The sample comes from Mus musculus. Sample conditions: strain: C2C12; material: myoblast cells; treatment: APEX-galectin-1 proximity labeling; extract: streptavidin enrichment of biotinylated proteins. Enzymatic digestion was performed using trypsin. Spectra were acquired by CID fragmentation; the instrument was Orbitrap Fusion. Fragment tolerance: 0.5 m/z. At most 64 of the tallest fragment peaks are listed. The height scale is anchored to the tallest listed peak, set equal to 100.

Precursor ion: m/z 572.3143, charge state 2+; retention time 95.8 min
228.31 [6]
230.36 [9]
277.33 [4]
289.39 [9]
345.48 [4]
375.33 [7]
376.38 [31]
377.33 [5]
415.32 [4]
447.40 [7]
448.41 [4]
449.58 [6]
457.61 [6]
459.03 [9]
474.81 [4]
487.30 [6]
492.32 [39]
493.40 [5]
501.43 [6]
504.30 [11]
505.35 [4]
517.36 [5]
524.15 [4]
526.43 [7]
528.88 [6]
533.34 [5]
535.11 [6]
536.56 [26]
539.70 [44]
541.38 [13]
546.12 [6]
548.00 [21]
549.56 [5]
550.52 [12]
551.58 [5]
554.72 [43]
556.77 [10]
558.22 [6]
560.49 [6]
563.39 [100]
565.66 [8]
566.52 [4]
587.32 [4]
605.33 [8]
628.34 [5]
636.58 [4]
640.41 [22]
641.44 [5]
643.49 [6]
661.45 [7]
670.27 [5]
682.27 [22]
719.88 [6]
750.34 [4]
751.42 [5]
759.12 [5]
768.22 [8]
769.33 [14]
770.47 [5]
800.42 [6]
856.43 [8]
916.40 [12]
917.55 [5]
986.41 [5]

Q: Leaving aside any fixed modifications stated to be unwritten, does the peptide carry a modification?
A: Yep: a TMT 6/10/11-plex tag on K7.

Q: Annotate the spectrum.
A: {"y1": 376.38, "y2": 539.70, "y3": 640.41, "y4": 769.33, "y5": 916.40, "y5(2+)": 459.03, "b2": 228.31, "b3": 375.33, "b4": 504.30, "b5": 605.33, "b4-NH3": 487.30, "b5-H2O": 587.32, "b6-H2O": 750.34, "precursor-H2O(2+)": 563.39, "y1 iso1": 377.33, "b4 iso1": 505.35, "y3 iso1": 641.44, "y4 iso1": 770.47, "y5 iso1": 917.55}

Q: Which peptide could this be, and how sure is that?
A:
#1 LNFETYK(tmt) 95%

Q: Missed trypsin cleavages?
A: Missed sites: 0.